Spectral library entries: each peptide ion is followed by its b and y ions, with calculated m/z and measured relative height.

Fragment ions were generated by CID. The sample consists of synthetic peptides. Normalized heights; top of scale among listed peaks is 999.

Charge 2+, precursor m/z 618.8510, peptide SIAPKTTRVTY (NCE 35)
x 483.274, rel 999, id y8^2
x 518.793, rel 849, id y9^2
x 740.394, rel 509, id y6
x 965.541, rel 480, id y8
x 434.748, rel 180, id y7^2
x 639.346, rel 130, id y5
x 1036.579, rel 130, id y9
x 428.256, rel 120, id b8^2
x 868.489, rel 110, id y7
x 528.314, rel 90, id b10^2
x 201.123, rel 80, id b2
x 272.160, rel 50, id b3
x 283.129, rel 30, id y2
x 855.505, rel 30, id b8
x 477.790, rel 20, id b9^2
x 575.335, rel 20, id y10^2
x 954.573, rel 20, id b9
x 370.701, rel 10, id y6^2
x 598.356, rel 10, id b6

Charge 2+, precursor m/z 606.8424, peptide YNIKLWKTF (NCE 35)
x 524.303, rel 999, id b8^2
x 946.551, rel 310, id b7
x 278.114, rel 280, id b2
x 1047.599, rel 240, id b8
x 267.134, rel 220, id y2
x 818.456, rel 220, id b6
x 525.311, rel 180, id y8^2
x 822.487, rel 170, id y6
x 632.377, rel 130, id b5
x 581.308, rel 120, id y4
x 694.392, rel 110, id y5
x 391.198, rel 100, id b3
x 395.229, rel 100, id y3
x 935.571, rel 100, id y7
x 473.779, rel 70, id b7^2
x 468.289, rel 60, id y7^2
x 1049.614, rel 60, id y8
x 519.293, rel 40, id b4

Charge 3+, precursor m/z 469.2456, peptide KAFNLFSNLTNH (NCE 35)
x 371.167, rel 999, id y3
x 574.335, rel 836, id b5
x 518.285, rel 581, id b9^2
x 685.326, rel 563, id y6
x 361.205, rel 327, id b6^2
x 404.721, rel 254, id b7^2
x 721.403, rel 236, id b6
x 343.167, rel 218, id y6^2
x 347.208, rel 218, id b3
x 416.701, rel 218, id y7^2
x 484.251, rel 218, id y4
x 598.294, rel 218, id y5
x 299.651, rel 91, id y5^2
x 461.251, rel 91, id b4
x 922.478, rel 91, id b8
x 156.077, rel 73, id y1
x 808.435, rel 73, id b7
x 242.629, rel 54, id y4^2
x 270.120, rel 54, id y2
x 287.671, rel 54, id b5^2
x 568.809, rel 54, id b10^2
x 639.317, rel 36, id y11^2
x 832.395, rel 36, id y7
x 530.265, rel 18, id y9^2

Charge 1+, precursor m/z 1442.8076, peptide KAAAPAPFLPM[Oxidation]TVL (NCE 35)
x 867.509, rel 999, id b9
x 1311.713, rel 390, id b13
x 1101.601, rel 320, id y10
x 933.511, rel 280, id y8
x 576.306, rel 140, id y5
x 1172.638, rel 130, id y11
x 754.425, rel 110, id b8
x 1314.713, rel 70, id y13
x 1243.676, rel 60, id y12
x 1212.645, rel 50, id b12
x 510.303, rel 30, id b6
x 689.390, rel 30, id y6
x 964.561, rel 30, id b10
x 1111.597, rel 30, id b11
x 1004.549, rel 20, id y9

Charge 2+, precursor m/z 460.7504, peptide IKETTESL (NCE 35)
x 702.367, rel 999, id b6
x 789.399, rel 859, id b7
x 219.134, rel 779, id y2
x 679.314, rel 769, id y6
x 242.186, rel 509, id b2
x 472.277, rel 400, id b4
x 449.224, rel 390, id y4
x 807.409, rel 380, id y7
x 395.203, rel 290, id b7^2
x 573.324, rel 270, id b5
x 371.229, rel 160, id b3
x 348.177, rel 140, id y3
x 550.272, rel 120, id y5
x 132.102, rel 50, id y1
x 351.687, rel 40, id b6^2
x 404.208, rel 40, id y7^2

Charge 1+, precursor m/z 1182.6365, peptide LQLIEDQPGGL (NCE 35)
x 840.446, rel 999, id b7
x 1051.542, rel 240, id b10
x 712.388, rel 110, id b6
x 597.361, rel 100, id b5
x 715.326, rel 90, id y7
x 828.410, rel 90, id y8
x 994.520, rel 90, id b9
x 468.318, rel 70, id b4
x 471.256, rel 70, id y5
x 937.499, rel 70, id b8
x 343.198, rel 50, id y4
x 941.494, rel 50, id y9
x 586.283, rel 40, id y6
x 355.234, rel 30, id b3
x 1069.552, rel 20, id y10

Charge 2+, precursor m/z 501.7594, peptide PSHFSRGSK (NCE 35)
x 409.717, rel 999, id y7^2
x 681.368, rel 370, id y6
x 453.233, rel 360, id y8^2
x 534.299, rel 150, id y5
x 469.219, rel 140, id b4
x 428.707, rel 110, id b8^2
x 818.427, rel 70, id y7
x 322.151, rel 50, id b3
x 856.406, rel 50, id b8
x 385.191, rel 40, id b7^2
x 447.267, rel 40, id y4
x 712.353, rel 40, id b6
x 291.166, rel 30, id y3
x 185.092, rel 20, id b2
x 341.188, rel 20, id y6^2
x 356.680, rel 20, id b6^2
x 556.251, rel 20, id b5
x 769.374, rel 20, id b7
x 905.459, rel 20, id y8

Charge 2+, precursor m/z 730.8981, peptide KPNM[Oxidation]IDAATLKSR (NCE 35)
x 666.851, rel 999, id y12^2
x 746.452, rel 999, id y7
x 861.479, rel 500, id y8
x 618.324, rel 333, id y11^2
x 715.344, rel 333, id b6
x 974.563, rel 333, id y9
x 1121.598, rel 250, id y10
x 1235.641, rel 250, id y11
x 675.415, rel 166, id y6
x 604.378, rel 83, id y5
x 1332.694, rel 83, id y12